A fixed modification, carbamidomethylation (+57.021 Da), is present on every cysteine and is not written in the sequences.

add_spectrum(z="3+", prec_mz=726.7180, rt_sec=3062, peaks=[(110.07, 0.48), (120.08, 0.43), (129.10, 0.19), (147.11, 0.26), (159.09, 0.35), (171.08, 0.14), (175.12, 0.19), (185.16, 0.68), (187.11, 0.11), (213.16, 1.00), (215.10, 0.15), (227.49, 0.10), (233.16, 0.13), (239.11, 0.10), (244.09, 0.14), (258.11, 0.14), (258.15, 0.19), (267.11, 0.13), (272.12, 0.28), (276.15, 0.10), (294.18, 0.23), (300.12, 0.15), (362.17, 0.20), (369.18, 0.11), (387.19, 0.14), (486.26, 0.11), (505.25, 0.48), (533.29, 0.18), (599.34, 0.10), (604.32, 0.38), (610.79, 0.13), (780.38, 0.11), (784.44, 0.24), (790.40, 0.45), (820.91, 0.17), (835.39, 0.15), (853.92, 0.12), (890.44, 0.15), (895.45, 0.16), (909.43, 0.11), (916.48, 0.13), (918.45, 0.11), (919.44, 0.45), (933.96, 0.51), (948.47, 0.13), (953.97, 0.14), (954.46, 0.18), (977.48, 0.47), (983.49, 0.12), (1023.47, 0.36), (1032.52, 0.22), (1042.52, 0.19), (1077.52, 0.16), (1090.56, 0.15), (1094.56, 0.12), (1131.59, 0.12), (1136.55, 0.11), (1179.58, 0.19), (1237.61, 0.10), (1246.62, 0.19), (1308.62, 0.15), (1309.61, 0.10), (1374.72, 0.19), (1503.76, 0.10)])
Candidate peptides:
  VLVPEHEKDVLEWVACVR | 99%
Mods: only the fixed ones | Molecular formula: C98H156N26O28S | Theoretical neutral mass: 2177.1303 Da | Explained intensity: 48% | Cleavages seen: 13 of 17 | Source protein: Prolyl endopeptidase (PREP, Q9XTA2) | Position in protein: 328-345 | Organism: Bos taurus
Ion assignments: 213.16 b2, 185.16 a2, 933.96 y15²⁺, 505.25 y4, 110.07 immonium H, 790.40 y6, 919.44 y7, 604.32 y5, 159.09 immonium W, 1032.52 y8, 1246.62 y10, 175.12 y1, 1374.72 y11, 820.91 y13²⁺, 215.10 internal-DV, 387.19 y6-NH3²⁺, 267.11 internal-EH, 1131.59 y9, 983.49 y16²⁺, 187.11 internal-DV-CO, 1503.76 y12, 239.11 internal-EH-CO
Apparently also in the isolation window: GDVAEGDLIEHFSQFGTVEK/3 at m/z 726.68, with 147.11 y1, 272.12 b3, 276.15 y2, 533.29 y5, 895.45 y8, 1042.52 y9, 1179.58 y10, 1308.62 y11

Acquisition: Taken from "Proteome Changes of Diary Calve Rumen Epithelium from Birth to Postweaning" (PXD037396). The sample was taken from Bos taurus. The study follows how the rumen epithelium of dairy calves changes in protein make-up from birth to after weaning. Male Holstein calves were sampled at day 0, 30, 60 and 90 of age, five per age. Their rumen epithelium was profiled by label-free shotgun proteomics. Recorded for this sample: strain: Holstein; material: rumen epithelium. Digestion enzyme: trypsin. Run on Q Exactive HF, fragmented with HCD.